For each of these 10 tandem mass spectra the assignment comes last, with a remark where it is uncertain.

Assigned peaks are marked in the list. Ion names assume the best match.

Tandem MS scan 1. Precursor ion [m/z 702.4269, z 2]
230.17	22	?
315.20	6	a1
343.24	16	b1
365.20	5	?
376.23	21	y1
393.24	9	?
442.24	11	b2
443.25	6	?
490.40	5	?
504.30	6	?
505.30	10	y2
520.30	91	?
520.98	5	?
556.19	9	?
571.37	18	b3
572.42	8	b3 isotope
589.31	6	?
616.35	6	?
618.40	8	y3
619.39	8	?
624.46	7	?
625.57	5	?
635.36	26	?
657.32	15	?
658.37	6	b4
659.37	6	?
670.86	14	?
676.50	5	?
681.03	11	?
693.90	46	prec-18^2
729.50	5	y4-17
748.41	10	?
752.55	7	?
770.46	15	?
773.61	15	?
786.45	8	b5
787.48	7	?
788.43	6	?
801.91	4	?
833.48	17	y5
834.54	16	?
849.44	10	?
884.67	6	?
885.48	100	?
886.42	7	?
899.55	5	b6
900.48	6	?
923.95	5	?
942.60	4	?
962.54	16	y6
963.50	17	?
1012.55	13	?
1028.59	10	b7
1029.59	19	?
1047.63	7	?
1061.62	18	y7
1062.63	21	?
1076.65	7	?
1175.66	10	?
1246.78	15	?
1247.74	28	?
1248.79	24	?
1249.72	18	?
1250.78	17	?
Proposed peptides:
1. (tmt)-LVESQLEK(tmt) (prob. 99%)
Mods: a TMT 6/10/11-plex tag on the N-terminus and a TMT 6/10/11-plex tag on K8
Elemental formula: C57[13C]8H112N12[15N]2O19
Precursor error: -3.2 ppm

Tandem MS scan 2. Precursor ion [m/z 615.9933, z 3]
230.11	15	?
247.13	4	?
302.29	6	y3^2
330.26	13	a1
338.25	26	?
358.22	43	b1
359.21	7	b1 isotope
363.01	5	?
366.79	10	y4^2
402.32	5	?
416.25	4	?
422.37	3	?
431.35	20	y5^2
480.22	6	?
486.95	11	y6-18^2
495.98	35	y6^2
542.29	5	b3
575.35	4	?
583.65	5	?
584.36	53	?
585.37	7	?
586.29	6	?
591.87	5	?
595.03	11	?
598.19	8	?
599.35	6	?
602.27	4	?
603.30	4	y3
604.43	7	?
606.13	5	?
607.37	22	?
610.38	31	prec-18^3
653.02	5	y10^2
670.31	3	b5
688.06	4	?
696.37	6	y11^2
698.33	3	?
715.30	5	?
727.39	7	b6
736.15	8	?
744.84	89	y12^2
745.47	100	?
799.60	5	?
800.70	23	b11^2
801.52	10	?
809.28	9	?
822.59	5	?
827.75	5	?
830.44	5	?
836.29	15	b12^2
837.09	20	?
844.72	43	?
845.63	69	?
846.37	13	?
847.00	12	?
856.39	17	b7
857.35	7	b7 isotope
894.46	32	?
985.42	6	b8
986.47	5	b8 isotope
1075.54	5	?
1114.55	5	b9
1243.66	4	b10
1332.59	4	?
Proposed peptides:
1. (tmt)-QPSAGGEEEEK(tmt)AR (prob. 99%)
Mods: a TMT 6/10/11-plex tag on the N-terminus and a TMT 6/10/11-plex tag on K11
Elemental formula: C71[13C]8H130N20[15N]2O28
Precursor error: -2.9 ppm

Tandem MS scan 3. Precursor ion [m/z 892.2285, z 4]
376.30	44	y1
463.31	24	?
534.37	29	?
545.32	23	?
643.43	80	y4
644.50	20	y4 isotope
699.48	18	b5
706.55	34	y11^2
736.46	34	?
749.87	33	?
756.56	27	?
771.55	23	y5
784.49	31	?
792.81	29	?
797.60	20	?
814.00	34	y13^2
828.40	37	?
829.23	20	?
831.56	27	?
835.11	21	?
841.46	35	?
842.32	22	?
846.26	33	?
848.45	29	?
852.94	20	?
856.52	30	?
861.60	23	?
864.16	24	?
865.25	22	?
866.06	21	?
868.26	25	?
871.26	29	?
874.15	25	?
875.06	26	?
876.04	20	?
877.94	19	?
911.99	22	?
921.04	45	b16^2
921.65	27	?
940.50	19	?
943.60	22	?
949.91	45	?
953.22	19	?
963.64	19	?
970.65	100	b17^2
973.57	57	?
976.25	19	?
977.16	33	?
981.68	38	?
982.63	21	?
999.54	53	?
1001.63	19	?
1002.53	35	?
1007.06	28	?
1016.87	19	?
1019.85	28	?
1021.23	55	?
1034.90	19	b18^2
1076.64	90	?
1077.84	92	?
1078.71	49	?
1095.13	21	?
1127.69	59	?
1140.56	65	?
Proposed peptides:
1. (tmt)-DAGIITQETLEALAQGVQSPDEVAEQPAVK(tmt) (prob. 60%)
2. anything else (prob. 40%)

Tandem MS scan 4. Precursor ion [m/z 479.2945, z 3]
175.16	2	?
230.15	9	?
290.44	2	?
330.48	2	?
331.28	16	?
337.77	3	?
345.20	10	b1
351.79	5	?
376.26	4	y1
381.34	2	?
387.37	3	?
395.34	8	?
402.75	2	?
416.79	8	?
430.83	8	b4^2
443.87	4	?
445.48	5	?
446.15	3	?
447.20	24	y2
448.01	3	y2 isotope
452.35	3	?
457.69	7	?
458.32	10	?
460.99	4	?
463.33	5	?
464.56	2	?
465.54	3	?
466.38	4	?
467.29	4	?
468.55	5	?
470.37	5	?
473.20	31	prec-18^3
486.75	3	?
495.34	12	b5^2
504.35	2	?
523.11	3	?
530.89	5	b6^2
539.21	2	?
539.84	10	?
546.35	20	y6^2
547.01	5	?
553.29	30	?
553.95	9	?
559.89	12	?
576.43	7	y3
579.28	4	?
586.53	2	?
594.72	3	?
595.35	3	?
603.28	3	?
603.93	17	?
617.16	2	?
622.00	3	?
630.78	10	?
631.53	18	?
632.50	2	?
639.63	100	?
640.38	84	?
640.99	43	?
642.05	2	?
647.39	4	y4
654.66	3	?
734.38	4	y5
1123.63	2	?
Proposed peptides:
1. (tmt)-DK(tmt)SAEAK(tmt) (prob. 99%)
Mods: a TMT 6/10/11-plex tag on the N-terminus, a TMT 6/10/11-plex tag on K2 and a TMT 6/10/11-plex tag on K7
Elemental formula: C54[13C]12H113N12[15N]3O19
Precursor error: -2.4 ppm

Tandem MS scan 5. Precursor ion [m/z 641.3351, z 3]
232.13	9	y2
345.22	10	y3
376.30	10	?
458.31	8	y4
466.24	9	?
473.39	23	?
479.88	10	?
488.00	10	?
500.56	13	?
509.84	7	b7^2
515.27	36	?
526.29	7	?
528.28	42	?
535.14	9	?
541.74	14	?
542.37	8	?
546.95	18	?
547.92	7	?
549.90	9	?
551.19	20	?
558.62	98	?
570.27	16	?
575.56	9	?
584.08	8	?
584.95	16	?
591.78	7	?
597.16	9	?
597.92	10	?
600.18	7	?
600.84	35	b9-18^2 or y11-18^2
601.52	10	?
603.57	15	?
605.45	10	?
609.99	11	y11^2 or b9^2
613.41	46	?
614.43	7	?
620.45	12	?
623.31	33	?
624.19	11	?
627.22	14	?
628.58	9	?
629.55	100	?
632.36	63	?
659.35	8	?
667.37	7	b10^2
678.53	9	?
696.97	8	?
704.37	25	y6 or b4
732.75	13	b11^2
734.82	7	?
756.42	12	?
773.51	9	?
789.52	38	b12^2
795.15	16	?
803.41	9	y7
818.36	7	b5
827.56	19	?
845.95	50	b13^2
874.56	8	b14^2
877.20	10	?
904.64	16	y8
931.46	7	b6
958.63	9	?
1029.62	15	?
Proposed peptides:
1. (tmt)-VDEMNISTVDMILGR (prob. 90%)
Mods: a TMT 6/10/11-plex tag on the N-terminus
Elemental formula: C78[13C]4H141N20[15N]O27S2
Precursor error: -0.9 ppm

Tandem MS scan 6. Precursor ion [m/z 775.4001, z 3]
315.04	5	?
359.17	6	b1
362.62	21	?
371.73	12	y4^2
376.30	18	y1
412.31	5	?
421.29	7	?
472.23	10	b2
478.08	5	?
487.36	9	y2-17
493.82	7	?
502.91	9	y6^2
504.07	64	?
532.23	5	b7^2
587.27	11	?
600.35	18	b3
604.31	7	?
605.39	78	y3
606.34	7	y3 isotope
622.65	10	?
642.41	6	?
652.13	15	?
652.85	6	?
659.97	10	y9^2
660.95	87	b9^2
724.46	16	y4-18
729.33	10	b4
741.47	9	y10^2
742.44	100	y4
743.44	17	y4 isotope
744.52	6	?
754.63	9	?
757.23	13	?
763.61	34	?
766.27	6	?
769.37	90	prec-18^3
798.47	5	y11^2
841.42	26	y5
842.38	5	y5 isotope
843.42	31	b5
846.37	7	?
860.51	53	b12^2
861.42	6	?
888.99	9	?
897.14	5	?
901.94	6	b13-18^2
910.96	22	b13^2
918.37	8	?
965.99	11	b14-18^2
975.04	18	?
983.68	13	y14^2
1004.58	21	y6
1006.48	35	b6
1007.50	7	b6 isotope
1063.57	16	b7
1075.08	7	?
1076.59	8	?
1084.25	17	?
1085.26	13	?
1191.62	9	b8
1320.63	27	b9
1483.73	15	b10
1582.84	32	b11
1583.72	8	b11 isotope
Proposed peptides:
1. (tmt)-EIQENYGQEYVHTQK(tmt) (prob. 99%)
Mods: a TMT 6/10/11-plex tag on the N-terminus and a TMT 6/10/11-plex tag on K15
Elemental formula: C97[13C]8H160N24[15N]2O33
Precursor error: -2.8 ppm

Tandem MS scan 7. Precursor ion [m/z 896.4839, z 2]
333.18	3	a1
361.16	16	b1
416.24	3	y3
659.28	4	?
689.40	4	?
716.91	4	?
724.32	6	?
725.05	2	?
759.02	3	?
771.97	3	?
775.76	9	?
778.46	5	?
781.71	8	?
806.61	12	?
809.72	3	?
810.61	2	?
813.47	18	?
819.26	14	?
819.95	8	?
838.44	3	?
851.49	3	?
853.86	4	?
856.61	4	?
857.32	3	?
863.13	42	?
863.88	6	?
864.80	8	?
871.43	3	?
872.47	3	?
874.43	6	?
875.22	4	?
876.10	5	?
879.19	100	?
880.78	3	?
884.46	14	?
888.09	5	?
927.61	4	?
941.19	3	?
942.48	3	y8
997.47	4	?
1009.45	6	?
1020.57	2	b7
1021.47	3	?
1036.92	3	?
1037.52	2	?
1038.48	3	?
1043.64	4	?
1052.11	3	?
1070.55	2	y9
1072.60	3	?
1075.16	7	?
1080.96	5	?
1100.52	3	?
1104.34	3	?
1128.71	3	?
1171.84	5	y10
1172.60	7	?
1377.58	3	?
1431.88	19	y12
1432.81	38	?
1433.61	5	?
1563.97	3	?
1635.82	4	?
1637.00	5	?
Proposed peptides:
1. (tmt)-MPYTQAVINEIQR (prob. 90%)
Mods: a TMT 6/10/11-plex tag on the N-terminus
Elemental formula: C76[13C]4H131N20[15N]O23S
Precursor error: -1.1 ppm

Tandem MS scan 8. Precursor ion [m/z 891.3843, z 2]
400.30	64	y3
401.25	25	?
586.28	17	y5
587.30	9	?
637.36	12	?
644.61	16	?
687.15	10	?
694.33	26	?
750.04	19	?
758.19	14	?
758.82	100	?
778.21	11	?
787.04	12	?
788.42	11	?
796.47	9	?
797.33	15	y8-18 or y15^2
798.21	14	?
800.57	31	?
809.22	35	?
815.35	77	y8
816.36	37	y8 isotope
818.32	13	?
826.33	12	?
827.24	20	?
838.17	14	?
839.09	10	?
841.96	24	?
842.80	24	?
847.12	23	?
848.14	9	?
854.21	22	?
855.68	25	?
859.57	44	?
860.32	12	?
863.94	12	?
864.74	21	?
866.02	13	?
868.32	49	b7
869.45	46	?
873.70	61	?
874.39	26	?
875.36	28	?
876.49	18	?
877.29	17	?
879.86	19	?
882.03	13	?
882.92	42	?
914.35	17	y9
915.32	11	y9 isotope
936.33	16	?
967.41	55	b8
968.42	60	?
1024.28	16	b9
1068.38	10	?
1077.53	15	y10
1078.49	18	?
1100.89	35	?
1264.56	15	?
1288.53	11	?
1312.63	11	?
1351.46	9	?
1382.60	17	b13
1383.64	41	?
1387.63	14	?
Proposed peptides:
1. (ac)-M(ox)ELSGEYVGGDGEPQR (prob. 90%)
Mods: acetylation on the N-terminus and oxidation on M1
Elemental formula: C73H112N20O30S
Precursor error: -1.9 ppm

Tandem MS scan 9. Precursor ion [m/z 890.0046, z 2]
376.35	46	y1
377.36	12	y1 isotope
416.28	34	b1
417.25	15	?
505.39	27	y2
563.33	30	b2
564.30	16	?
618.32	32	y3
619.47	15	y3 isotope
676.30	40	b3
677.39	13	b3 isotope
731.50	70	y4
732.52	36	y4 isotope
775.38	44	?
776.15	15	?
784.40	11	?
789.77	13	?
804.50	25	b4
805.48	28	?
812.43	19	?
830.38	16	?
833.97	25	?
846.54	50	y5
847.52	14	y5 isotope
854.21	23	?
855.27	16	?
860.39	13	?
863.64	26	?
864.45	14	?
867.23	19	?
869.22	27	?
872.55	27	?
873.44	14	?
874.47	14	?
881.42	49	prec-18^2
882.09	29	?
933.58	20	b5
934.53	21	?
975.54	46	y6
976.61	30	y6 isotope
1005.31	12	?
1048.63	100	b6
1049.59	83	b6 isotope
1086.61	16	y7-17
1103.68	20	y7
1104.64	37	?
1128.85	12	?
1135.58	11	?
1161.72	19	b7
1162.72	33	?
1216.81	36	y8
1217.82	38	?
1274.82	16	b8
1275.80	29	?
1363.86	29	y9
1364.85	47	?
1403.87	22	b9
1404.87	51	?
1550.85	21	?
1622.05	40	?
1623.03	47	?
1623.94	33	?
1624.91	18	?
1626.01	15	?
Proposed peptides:
1. (tmt)-WFLQEDILEK(tmt) (prob. 99%)
Mods: a TMT 6/10/11-plex tag on the N-terminus and a TMT 6/10/11-plex tag on K10
Elemental formula: C79[13C]8H133N15[15N]2O22
Precursor error: -4.1 ppm

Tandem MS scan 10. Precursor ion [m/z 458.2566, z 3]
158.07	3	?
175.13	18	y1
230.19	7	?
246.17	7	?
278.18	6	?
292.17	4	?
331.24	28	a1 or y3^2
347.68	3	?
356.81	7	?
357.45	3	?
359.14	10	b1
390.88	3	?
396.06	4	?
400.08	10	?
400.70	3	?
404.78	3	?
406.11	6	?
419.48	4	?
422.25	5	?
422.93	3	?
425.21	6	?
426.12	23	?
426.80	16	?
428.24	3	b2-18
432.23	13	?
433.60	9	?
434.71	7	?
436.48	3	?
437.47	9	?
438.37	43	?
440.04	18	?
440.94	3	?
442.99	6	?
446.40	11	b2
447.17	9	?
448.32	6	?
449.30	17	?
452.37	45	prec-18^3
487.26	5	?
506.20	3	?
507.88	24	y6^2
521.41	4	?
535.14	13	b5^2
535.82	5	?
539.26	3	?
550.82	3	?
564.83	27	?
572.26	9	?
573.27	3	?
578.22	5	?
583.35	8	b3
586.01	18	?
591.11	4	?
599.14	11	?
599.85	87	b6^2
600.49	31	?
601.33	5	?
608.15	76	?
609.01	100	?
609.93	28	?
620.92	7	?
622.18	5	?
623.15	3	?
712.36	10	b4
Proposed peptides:
1. (tmt)-ESHEK(tmt)ER (prob. 95%)
Mods: a TMT 6/10/11-plex tag on the N-terminus and a TMT 6/10/11-plex tag on K5
Elemental formula: C52[13C]8H99N15[15N]2O19
Precursor error: -2.4 ppm

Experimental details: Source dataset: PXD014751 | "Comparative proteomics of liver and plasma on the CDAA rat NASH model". The origin of the sample is Rattus norvegicus. Liver homogenised, or plasma depleted of six abundant proteins; SDS denaturation, TCEP/iodoacetamide, acetone precipitation, trypsin/LysC digest, TMT labelling, high-pH reversed-phase fractionation into 8 fractions; nanoLC C18 75 cm, Orbitrap Fusion Lumos SPS-MS3. Sample conditions: strain: Han Wistar (RjHan:WI); time: 12 weeks on diet; diet: CDAA and CSAA animals mixed in one TMT plex. Enzyme used for proteolysis: trypsin. Fragmentation was carried out by CID, with Orbitrap Fusion Lumos as the instrument. MS2 resolution: low (0.5 m/z tolerance).